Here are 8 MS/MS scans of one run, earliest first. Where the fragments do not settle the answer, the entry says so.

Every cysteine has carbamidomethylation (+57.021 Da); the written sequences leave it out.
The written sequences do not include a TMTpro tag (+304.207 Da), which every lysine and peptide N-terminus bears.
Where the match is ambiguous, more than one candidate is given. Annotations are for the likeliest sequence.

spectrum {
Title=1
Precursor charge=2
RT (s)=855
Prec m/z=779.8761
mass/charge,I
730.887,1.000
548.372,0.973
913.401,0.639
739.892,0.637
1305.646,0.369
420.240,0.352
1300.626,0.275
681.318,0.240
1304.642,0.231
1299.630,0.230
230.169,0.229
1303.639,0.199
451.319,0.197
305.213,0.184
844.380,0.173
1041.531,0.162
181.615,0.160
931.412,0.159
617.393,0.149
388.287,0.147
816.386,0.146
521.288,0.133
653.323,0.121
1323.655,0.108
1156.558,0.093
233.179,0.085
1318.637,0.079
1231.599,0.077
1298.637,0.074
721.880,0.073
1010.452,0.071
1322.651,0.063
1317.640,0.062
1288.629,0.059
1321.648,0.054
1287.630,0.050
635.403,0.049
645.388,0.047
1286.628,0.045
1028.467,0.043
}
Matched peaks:
305.213 → tag ion
420.240 → b(1)
451.319 → y(1)
521.288 → b(2)
548.372 → y(2)
617.393 → y(3)-98
653.323 → a(3)
681.318 → b(3)
730.887 → p-98^2
816.386 → a(4)
844.380 → b(4)
913.401 → b(5)-98
1010.452 → b(6)-98
1041.531 → y(6)-98
Rank 1: DTCYS[Phospho]PK (confidence 98%)
Chemical formula: C52[13C]14H106N11[15N]4O23PS | Theoretical neutral mass: 1557.7395 Da | Precursor mass error: -1.2 ppm | Species: Homo sapiens | Residues the ladder does not order: none

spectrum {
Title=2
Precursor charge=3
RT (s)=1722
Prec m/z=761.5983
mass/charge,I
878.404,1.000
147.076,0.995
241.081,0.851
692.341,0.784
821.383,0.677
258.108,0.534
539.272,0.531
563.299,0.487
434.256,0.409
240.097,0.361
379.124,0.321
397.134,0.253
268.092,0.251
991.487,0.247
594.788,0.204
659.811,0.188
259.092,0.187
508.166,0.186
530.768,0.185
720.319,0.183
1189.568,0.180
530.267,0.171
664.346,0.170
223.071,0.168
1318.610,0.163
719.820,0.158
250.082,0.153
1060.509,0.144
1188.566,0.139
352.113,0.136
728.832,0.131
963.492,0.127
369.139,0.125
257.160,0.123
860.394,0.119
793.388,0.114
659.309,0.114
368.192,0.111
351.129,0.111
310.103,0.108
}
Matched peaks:
147.076 → y(1)
258.108 → y(2)-18
259.092 → y(2)-17
434.256 → b(1)
563.299 → b(2)
664.346 → a(3)
692.341 → b(3)
793.388 → a(4)
821.383 → b(4)
860.394 → b(5)-18
878.404 → b(5)
963.492 → a(6)
991.487 → b(6)
1060.509 → b(7)-98
1188.566 → b(8)-98
1189.568 → b(8)-98 13C
Rank 1: EEEEGIS[Phospho]QES[Phospho]S[Phospho]EEEQ (confidence 99%)
Chemical formula: C75[13C]7H131N18[15N]2O49P3 | Theoretical neutral mass: 2281.7762 Da | Precursor mass error: -1.4 ppm | Species: Homo sapiens | Residues the ladder does not order: S7-E14

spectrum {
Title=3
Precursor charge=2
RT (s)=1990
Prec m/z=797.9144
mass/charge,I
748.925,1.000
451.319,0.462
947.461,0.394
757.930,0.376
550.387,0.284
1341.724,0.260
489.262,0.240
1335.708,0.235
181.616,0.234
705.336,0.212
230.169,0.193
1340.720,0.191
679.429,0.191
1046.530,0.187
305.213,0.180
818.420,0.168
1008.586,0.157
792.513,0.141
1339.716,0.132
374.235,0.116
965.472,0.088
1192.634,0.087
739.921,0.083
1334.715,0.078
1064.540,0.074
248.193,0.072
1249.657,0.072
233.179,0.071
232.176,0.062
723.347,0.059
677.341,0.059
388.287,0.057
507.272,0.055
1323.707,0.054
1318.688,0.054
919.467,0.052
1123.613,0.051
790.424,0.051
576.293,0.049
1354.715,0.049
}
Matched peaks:
305.213 → tag ion
451.319 → y(1)
489.262 → b(2)-98
550.387 → y(2)
576.293 → b(3)-98
679.429 → y(3)
705.336 → b(4)-98
748.925 → p-98^2
792.513 → y(4)
818.420 → b(5)-98
947.461 → b(6)-98
1008.586 → y(6)
1046.530 → b(7)-98
1123.613 → y(7)
Rank 1: S[Phospho]DSELEVK (confidence 98%)
Chemical formula: C53[13C]14H114N11[15N]4O26P | Theoretical neutral mass: 1593.8148 Da | Precursor mass error: -0.4 ppm | Species: Homo sapiens | Residues the ladder does not order: S3-E4

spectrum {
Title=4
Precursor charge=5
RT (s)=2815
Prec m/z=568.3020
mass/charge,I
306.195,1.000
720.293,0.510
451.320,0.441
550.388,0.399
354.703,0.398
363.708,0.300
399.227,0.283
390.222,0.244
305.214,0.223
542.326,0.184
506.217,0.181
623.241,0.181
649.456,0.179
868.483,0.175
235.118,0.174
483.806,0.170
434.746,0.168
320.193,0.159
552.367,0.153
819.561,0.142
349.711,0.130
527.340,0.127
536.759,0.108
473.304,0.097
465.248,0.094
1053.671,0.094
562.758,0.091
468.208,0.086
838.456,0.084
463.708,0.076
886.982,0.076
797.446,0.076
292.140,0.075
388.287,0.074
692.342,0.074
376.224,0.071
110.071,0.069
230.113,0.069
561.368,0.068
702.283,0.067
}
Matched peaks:
110.071 → Imm-H
230.113 → internal-SAA
292.140 → internal-PHG
305.214 → tag ion
451.320 → y(1)
468.208 → internal-PPGTD
473.304 → b(2)
527.340 → y(7)^2
542.326 → b(3)-98
550.388 → y(2)
623.241 → internal-PGTDHD
649.456 → y(3)
797.446 → b(6)-98
819.561 → y(5)
838.456 → y(13)^2
868.483 → b(7)-98
886.982 → y(14)^2
1053.671 → y(7)
Rank 1: PAS[Phospho]PSAAVPPGTDHDPHGLVVK (confidence 98%)
Chemical formula: C111[13C]14H200N29[15N]4O39P | Theoretical neutral mass: 2836.4770 Da | Precursor mass error: -1.2 ppm | Species: Homo sapiens | Residues the ladder does not order: P1-A2, S3-V8, P10-D15, P16-H17, G18-L19

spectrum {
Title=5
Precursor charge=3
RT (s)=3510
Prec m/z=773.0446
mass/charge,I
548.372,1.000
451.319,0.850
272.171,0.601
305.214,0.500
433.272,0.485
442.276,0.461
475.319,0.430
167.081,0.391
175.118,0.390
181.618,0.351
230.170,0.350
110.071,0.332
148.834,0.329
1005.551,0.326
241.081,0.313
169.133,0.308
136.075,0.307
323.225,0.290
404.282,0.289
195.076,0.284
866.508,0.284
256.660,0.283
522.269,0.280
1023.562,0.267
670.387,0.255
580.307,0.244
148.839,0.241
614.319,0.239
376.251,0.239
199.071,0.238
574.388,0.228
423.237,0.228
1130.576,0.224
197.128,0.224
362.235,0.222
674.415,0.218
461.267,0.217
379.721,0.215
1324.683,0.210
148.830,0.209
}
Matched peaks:
175.118 → y(1)
272.171 → y(2)
305.214 → tag ion
376.251 → b(1)
433.272 → b(2)
442.276 → y(4)
580.307 → b(3)
670.387 → y(6)
866.508 → y(8)
Rank 1: AGM[Oxidation]S[Phospho]SNQSISSPVLDAVPR picked at isotope +1 (confidence 30%); AGM[Oxidation]SS[Phospho]NQSISSPVLDAVPR picked at isotope +1 (confidence 25%); AGM[Oxidation]SSNQSISS[Phospho]PVLDAVPR picked at isotope +1 (confidence 15%)

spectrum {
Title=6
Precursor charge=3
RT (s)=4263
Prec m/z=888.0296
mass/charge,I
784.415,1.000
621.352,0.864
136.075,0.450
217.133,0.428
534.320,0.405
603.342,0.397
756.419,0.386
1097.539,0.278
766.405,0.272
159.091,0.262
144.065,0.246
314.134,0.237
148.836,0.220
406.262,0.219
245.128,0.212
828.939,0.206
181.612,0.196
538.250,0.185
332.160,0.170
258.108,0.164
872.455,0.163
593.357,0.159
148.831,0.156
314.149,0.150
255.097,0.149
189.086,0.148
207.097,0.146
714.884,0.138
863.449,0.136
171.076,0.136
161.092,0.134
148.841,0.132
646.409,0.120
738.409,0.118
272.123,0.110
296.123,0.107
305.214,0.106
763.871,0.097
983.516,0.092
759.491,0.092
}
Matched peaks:
136.075 → Imm-Y
159.091 → Imm-W
189.086 → y(2)-18
207.097 → y(2)
217.133 → internal-PF-28
245.128 → internal-PF
296.123 → internal-PTD-18
305.214 → tag ion
314.134 → internal-PTD
314.149 → internal-PFS-18
332.160 → internal-PFS
406.262 → b(1)
534.320 → b(2)
538.250 → y(5)
593.357 → a(3)
603.342 → b(3)-18
621.352 → b(3)
756.419 → a(4)
766.405 → b(4)-18
784.415 → b(4)
863.449 → b(5)-18
1097.539 → b(7)
Rank 1: TQSYPTDWSDDES[Phospho]NNPFSST (confidence 50%); TQSYPTDWS[Phospho]DDESNNPFSST (confidence 35%)
Species: Homo sapiens

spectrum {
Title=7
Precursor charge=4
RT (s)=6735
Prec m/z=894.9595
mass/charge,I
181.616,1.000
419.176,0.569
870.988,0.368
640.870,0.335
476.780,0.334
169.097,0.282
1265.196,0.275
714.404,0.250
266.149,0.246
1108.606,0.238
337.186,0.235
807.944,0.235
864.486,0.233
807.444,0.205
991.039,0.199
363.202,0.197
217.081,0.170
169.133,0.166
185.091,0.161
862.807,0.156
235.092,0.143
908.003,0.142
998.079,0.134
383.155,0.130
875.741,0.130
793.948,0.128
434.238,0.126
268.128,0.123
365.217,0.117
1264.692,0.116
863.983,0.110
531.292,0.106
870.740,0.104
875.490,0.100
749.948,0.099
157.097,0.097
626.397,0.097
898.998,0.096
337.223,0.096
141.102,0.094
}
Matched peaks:
217.081 → y(2)-18
235.092 → y(2)
266.149 → internal-PPA
337.186 → internal-PAPA
363.202 → internal-PPPA
365.217 → internal-PAPV
419.176 → y(4)
434.238 → internal-PPAPA
531.292 → internal-PPPAPA
640.870 → b(6)^2
714.404 → b(7)^2
807.444 → b(8)^2
807.944 → b(8)^2 13C
863.983 → b(9)^2
1264.692 → b(18)-98^2
1265.196 → b(18)-98^2 13C
Rank 1: KAEDLDFWLSTT[Phospho]PPPAPAPAPAPVPSTD (confidence 60%); KAEDLDFWLS[Phospho]TTPPPAPAPAPAPVPSTD (confidence 15%); KAEDLDFWLST[Phospho]TPPPAPAPAPAPVPSTD (confidence 15%)
Species: Homo sapiens

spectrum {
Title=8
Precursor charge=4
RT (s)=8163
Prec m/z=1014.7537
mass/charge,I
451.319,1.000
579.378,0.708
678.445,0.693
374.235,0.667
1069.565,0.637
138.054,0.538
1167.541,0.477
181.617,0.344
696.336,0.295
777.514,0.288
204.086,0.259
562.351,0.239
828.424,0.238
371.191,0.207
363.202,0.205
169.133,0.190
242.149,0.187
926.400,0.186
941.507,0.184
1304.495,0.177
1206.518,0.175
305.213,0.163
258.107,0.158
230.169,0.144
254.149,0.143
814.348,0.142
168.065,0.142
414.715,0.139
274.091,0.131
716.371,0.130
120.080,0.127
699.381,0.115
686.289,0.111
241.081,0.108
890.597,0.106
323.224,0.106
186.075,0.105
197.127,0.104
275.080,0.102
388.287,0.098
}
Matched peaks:
169.133 → internal-PV-28
197.127 → internal-PV
242.149 → internal-LQ
254.149 → internal-PVG
258.107 → internal-QE
275.080 → internal-CN
305.213 → tag ion
371.191 → internal-ELQ
451.319 → y(1)
562.351 → y(2)-17
579.378 → y(2)
678.445 → y(3)
686.289 → internal-PPVS[Phospho]PQ
696.336 → internal-PPMELQ
699.381 → b(4)-98
777.514 → y(4)
828.424 → b(5)-98
890.597 → y(5)
926.400 → b(5)
941.507 → b(6)-98
1069.565 → b(7)-98
1167.541 → b(7)
Rank 1: S[Phospho]PPMELQPPVS[Phospho]PQQSECNPVGALQELVVQK picked at isotope +1 (confidence 75%); S[Phospho]PPMELQPPVSPQQS[Phospho]ECNPVGALQELVVQK picked at isotope +1 (confidence 15%)
Species: Homo sapiens

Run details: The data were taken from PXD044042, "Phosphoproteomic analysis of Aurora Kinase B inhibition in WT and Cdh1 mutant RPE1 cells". The sample derives from Homo sapiens. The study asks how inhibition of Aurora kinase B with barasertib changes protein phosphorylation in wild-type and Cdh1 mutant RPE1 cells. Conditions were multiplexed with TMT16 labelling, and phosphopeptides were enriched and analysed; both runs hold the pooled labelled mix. Recorded for this sample: strain: RPE1; material: cells; tmt mix: wild type and Cdh1 mutant, barasertib and untreated. Proteins were digested with trypsin. Mass spectrometer: Orbitrap Eclipse. Fragmentation method: HCD.